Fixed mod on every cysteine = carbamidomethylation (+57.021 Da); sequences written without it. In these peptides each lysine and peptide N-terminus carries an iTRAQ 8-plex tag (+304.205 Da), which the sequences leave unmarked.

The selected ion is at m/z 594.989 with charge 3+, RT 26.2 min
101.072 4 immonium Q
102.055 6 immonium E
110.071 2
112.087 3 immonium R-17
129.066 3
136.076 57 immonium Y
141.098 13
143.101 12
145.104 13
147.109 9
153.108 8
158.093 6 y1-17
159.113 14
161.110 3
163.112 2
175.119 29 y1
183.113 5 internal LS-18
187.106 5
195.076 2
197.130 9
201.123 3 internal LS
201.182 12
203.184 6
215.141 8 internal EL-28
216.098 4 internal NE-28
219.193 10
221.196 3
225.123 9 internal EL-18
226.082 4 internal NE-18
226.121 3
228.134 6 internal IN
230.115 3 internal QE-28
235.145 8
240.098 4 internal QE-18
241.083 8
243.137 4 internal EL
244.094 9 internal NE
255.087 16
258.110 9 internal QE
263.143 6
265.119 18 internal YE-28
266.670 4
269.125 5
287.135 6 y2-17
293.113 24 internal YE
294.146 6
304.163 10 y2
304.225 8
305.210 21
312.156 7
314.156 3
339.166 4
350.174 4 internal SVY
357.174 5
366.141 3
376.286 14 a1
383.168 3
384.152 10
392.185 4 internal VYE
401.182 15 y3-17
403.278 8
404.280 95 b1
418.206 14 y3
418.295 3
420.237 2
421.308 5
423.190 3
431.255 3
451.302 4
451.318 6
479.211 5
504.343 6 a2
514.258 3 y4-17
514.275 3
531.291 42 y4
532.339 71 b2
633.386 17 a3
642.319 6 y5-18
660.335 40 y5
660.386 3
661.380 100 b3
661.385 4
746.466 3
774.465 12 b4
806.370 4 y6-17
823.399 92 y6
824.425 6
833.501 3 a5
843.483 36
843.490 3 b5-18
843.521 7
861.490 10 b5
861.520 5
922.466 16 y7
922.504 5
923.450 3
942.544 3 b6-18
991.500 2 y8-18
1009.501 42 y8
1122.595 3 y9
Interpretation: VQELSVYEINER
Estimated confidence: 99%
Also possible: n/a
Modifications: only the fixed ones
Molecular formula: C71[13C]7H127N20[15N]O26
Calculated mass: 1781.9466 Da
Share of listed intensity explained: 70%
Backbone bonds with an ion: 11 of 11

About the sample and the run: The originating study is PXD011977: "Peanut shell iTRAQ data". The sample was taken from Arachis hypogaea. Experimental condition: run type: fraction series; material: shell; extract: high-pH reversed-phase peptide fraction; itraq channels: mixed treatment conditions. Proteins were subjected to digestion with trypsin. Instrument of acquisition: TripleTOF 5600.